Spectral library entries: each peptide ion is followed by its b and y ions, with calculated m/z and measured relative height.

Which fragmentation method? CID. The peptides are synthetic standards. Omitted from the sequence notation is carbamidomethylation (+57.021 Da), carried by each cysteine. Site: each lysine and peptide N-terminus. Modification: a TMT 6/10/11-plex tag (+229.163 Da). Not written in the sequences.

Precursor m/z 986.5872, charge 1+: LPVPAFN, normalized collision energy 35
280.129	2	y2
343.254	34	b1
440.307	13	b2
448.219	59	y4
539.375	100	b3
547.287	2	y5
636.428	3	b4
644.340	51	y6
707.465	26	b5
854.534	47	b6

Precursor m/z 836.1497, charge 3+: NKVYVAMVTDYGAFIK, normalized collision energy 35
344.213	2	b1
351.239	1	b2 2+
376.276	40	y1
400.773	2	b3 2+
464.279	1	y6 2+
482.305	8	b4 2+
489.360	23	y2
521.792	4	y7 2+
531.839	8	b5 2+
567.358	31	b6 2+
572.316	4	y8 2+
621.850	5	y9 2+
632.878	37	b7 2+
636.428	28	y3
682.412	39	b8 2+
687.370	3	y10 2+
701.471	6	b2
707.465	15	y4
722.889	17	y11 2+
732.936	22	b9 2+
764.487	39	y5
772.423	15	y12 2+
790.450	100	b10 2+
800.539	15	b3
853.955	2	y13 2+
871.981	22	b11 2+
900.492	39	b12 2+
903.489	6	y14 2+
927.550	26	y6
936.010	52	b13 2+
963.603	5	b4
1009.545	39	b14 2+
1042.577	15	y7
1062.671	7	b5
1066.087	15	b15 2+
1082.118	5	y15 2+
1133.708	13	b6
1143.625	26	y8
1242.693	6	y9
1264.749	4	b7
1363.817	3	b8
1373.734	2	y10
1444.771	3	y11

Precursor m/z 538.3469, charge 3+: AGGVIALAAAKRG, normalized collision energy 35
232.140	2	y2
295.203	2	y3 2+
301.207	13	b1
330.721	4	y4 2+
358.229	6	b2
366.240	8	y5 2+
401.758	9	y6 2+
415.250	7	b3
458.301	11	y7 2+
493.819	11	y8 2+
514.319	58	b4
550.361	13	y9 2+
589.398	5	y3
599.895	4	y10 2+
627.403	51	b5
628.406	31	y11 2+
656.917	79	y12 2+
660.435	10	y4
691.450	23	b11 2+
698.440	100	b6
731.473	54	y5
802.510	31	y6
811.524	18	b7
882.561	8	b8
915.594	9	y7
953.598	3	b9
986.631	12	y8
1099.715	6	y9

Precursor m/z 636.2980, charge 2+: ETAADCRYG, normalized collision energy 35
359.213	4	b1
460.260	5	b2
517.250	14	b7 2+
531.298	5	b3
555.234	100	y4
598.782	9	b8 2+
602.335	6	b4
670.261	2	y5
717.362	94	b5
741.298	2	y6
812.336	4	y7
877.392	2	b6
913.383	4	y8

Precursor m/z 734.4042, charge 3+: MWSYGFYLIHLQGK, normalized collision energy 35
337.724	1	y4 2+
361.211	10	b1
376.276	31	y1
406.253	31	y5 2+
433.297	49	y2
462.795	10	y6 2+
519.337	4	y7 2+
547.290	11	b2
561.356	100	y3
600.869	8	y8 2+
634.322	13	b3
674.440	87	y4
702.914	50	y10 2+
764.386	100	b10 2+
784.445	9	y11 2+
797.385	5	b4
811.499	58	y5
820.928	65	b11 2+
827.961	7	y12 2+
854.407	14	b5
884.958	52	b12 2+
913.469	18	b13 2+
921.001	8	y13 2+
924.583	13	y6
1001.475	31	b6
1037.667	7	y7
1164.539	22	b7
1200.730	2	y8
1277.623	32	b8
1390.707	39	b9

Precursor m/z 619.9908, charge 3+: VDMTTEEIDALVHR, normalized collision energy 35
175.119	2	y1
262.669	1	y4 2+
298.187	10	y5 2+
312.178	21	y2
329.239	3	b1
355.701	6	y6 2+
411.246	48	y3
412.243	25	y7 2+
444.266	35	b2
476.764	8	y8 2+
524.330	39	y4
541.285	8	y9 2+
575.306	25	b3
591.809	39	y10 2+
595.367	43	y5
642.333	4	y11 2+
676.354	29	b4
707.853	3	y12 2+
710.394	100	y6
765.367	3	y13 2+
777.401	33	b5
823.478	33	y7
842.427	31	b13 2+
906.444	33	b6
952.521	12	y8
1035.487	55	b7
1081.564	6	y9
1148.571	4	b8
1263.598	8	b9
1334.635	4	b10
1546.787	2	b12